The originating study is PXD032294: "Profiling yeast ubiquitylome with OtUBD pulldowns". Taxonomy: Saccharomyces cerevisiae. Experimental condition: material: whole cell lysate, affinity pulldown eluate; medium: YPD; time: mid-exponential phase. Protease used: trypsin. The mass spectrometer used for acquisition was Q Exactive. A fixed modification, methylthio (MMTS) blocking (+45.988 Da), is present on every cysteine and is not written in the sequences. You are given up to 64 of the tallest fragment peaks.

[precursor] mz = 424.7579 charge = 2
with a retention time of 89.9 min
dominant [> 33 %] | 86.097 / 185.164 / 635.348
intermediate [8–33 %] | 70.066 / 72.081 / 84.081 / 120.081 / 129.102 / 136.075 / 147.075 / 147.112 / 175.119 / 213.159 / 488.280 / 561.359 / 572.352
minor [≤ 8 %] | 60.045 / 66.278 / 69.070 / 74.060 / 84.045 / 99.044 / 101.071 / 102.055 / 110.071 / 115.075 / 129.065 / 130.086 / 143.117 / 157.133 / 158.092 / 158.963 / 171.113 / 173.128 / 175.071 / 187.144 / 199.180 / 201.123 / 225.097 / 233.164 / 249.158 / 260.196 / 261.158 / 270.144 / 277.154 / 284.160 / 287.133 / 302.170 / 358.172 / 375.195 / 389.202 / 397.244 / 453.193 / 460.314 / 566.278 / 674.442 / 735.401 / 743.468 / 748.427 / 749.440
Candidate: SSITSILK
Confidence in the match: very high, 99%
Modified residues: none | Formula: C37H69N9O13 | Share of listed intensity explained: 45% | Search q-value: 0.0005 | Source protein: Outer spore wall protein 7 (OSW7, P43611) | Organism: Saccharomyces cerevisiae | Precursor neutral mass: 847.501 Da | Order taken from the database: S5-I6
Annotation: y1 147.112, y2 260.196, y4 460.314, y5 561.359, y6 674.442, b2 175.071, b4 389.202, y1-H2O 129.102, y1-NH3 130.086, y7-H2O 743.468, b3-H2O 270.144, a1 60.045, a2 147.075, SIT-H2O internal 284.160, SIT internal 302.170, immonium T 74.060, immonium K-NH3 84.081, immonium L/I 86.097